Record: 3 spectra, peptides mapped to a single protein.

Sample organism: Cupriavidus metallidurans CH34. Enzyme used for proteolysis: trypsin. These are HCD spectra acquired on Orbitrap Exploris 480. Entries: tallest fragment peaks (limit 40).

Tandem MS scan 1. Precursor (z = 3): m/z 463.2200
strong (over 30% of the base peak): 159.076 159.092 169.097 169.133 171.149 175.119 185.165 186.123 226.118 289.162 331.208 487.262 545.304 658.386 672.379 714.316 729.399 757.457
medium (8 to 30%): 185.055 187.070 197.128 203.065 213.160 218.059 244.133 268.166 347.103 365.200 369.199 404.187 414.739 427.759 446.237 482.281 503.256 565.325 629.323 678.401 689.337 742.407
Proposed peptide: GEGC[+57.0215]EIIM[+15.9949]IGHR
How sure: confident
Other candidates: none close
Peak assignments: y1 at 175.12, a2 at 159.08, y4 at 482.28, b2 at 187.07, y3 at 369.20, y6-64 at 678.40, y5 at 629.32, y6 at 742.41

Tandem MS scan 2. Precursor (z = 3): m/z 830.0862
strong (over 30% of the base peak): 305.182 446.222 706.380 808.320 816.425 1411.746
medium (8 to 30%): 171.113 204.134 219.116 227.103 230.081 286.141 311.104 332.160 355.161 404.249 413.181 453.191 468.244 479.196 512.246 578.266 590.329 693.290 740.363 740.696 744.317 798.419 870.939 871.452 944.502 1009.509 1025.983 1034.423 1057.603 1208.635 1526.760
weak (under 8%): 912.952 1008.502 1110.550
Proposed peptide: LGVPAYM[+15.9949]VDDPEQLKPEWVTGK
How sure: confident
Other candidates: none close
Peak assignments: y7 at 816.43, y3 at 305.18, y12^2+ at 706.38, y12 at 1411.75, internal PAY at 332.16, y2 at 204.13, y8 at 944.50, internal PAYM[+15.9949] at 479.20, internal PEQ at 355.16, internal PEW at 413.18, y19^3+ isotope at 740.70, b2 at 171.11, internal PE at 227.10, internal PEWV at 512.25, y5 at 590.33, internal YM[+15.9949] at 311.10, internal PAYM[+15.9949]V at 578.27, internal PAYM[+15.9949]VD at 693.29, y19^3+ at 740.36, y4 at 404.25, y7-18 at 798.42, y17^2+ at 1025.98, y15^2+ at 870.94, y9 at 1057.60, internal PEQL at 468.24, y13 at 1526.76, b11-64 at 1110.55

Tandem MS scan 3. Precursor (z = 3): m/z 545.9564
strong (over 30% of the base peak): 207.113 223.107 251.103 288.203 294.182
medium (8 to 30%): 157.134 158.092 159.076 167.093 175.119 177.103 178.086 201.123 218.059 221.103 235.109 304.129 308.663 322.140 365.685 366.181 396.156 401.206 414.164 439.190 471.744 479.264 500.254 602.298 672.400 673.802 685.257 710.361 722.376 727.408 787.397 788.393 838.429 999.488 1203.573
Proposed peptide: HEIVHNAYVVADLR
How sure: confident
Other candidates: none close
Peak assignments: y2 at 288.20, b6^2+ at 365.69, y1 at 175.12, b7^2+ at 401.21, b5^2+ at 308.66, y1-17 at 158.09, b4 at 479.26, y6 at 672.40, b13-18^2+ at 722.38

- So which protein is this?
  4-hydroxy-3-methylbut-2-enyl diphosphate reductase (ispH, Q1LJD5).

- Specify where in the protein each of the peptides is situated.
  HEIVHNAYVVADLR (55-68), GEGCEIIMIGHR (129-140), LGVPAYMVDDPEQLKPEWVTGK (253-274).

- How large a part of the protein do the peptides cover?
  Sequence coverage is 15% (48 of 330 residues).